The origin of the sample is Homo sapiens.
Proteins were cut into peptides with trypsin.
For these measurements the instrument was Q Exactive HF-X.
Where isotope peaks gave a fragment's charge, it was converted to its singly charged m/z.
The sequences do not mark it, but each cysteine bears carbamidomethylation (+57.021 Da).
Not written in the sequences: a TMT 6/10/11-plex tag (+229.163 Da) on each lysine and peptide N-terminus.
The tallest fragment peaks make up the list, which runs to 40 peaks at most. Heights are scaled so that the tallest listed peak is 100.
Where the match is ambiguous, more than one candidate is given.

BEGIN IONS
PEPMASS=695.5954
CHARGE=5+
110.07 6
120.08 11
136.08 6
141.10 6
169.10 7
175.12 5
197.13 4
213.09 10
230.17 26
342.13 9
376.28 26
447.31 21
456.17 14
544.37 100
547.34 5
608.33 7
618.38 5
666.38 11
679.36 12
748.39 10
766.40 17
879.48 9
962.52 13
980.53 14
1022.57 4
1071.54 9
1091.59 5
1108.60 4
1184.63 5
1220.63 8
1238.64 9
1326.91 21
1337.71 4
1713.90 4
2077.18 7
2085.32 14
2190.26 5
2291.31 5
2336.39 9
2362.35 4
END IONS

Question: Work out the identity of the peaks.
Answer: 376.28 is y1 +K | 447.31 is y2 +A | 544.37 is y3 +P | 608.33 is b3 +TYN | 679.36 is b4 +A | 766.40 is b5 +S | 879.48 is b6 +I | 980.53 is b7 +T | 2077.18 is b14 | 2190.26 is b15 +L | 2291.31 is b16 +T | 2362.35 is b17 +A | 748.39 is b5-H2O | 962.52 is b7-H2O | 141.10 is int. AP-CO | 169.10 is int. AP | 213.09 is int. PD | 342.13 is int. PDE | 456.17 is int. PDEN | 136.08 is imm Y | 230.17 is whole tag

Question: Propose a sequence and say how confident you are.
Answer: TYNASITLQQQLKELTAPDENIPAK - 0.99

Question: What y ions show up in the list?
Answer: y1, y2 and y3.

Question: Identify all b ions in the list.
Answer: b3, b4, b5, b6, b7, b14, b15, b16 and b17.

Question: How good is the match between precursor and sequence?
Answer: The error is +0.6 ppm, given a calculated m/z of 695.5950.